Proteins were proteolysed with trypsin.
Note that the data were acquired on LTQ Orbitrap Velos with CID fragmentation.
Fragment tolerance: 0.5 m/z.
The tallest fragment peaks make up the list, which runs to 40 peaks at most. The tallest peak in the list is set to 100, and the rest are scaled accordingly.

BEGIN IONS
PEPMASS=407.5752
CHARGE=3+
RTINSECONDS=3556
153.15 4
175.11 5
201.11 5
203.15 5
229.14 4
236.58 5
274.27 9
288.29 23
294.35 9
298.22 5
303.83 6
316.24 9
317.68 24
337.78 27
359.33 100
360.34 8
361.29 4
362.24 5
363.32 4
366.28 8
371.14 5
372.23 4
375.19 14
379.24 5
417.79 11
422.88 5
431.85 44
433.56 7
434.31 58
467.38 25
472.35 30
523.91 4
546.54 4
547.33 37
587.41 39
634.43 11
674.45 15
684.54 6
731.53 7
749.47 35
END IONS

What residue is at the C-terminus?
R, arginine.

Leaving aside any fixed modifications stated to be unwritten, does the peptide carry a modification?
Modified: yes (an iTRAQ 8-plex tag on the N-terminus).

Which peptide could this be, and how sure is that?
1) [iTRAQ8plex]-ELSDIALR - 99%

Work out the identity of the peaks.
175.11 y1
288.29 y2
359.33 y3
472.35 y4
587.41 y5
294.35 y5++
674.45 y6
337.78 y6++
434.31 b1
547.33 b2
274.27 b2++
634.43 b3
749.47 b4
375.19 b4++
431.85 b5++
467.38 b6++
523.91 b7++
731.53 b4-H2O
366.28 b4-H2O++
422.88 b5-H2O++
360.34 y3 iso1

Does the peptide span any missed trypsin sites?
No missed cleavages.

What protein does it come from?
Fructose-bisphosphate aldolase C (Aldoc, P09117, Rattus norvegicus), residues 15 to 22.

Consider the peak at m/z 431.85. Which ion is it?
At m/z 431.85: b5++, corresponding to the first 5 residues (ELSDI), charge 2+.